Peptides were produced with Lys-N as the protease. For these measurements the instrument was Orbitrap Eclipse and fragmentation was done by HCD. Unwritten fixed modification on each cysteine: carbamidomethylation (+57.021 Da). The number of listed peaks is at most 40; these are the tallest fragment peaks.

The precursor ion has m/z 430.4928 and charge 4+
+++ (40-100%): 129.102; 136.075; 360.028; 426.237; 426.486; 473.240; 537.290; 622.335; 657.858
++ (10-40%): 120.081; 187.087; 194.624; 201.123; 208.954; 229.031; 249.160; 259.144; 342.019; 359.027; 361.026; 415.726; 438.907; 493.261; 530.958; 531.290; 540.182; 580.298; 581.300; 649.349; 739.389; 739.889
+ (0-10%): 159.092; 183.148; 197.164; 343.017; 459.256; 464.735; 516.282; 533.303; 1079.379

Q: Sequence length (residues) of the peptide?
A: 15 residues in total.

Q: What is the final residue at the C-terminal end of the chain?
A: The residue is glycine (G).

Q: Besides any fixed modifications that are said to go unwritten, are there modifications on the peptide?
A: No, nothing to report.

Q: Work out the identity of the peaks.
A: y(12) 2+ 657.858 | y(8) 2+ 473.240 | Y immonium 136.075 | y(9) 2+ 537.290 | parent-NH3 4+ 426.237 | parent-NH3 4+ isotope 426.486 | y(11) 2+ 622.335 | y(13) 3+ 493.261 | y(4) 2+ 259.144 | y(14) 3+ isotope 531.290 | y(7) 2+ 415.726 | y(14) 3+ 530.958 | y(13) 2+ isotope 739.889 | y(13) 2+ 739.389 | y(12) 3+ 438.907 | y(3) 2+ 194.624 | y(12)-NH3 2+ 649.349 | b(5) 533.303 | b(4)-NH3 459.256 | b(5)-NH3 516.282

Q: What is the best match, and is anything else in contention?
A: KLYAGLKDLAEERRG
Confidence: very high
Competing matches: none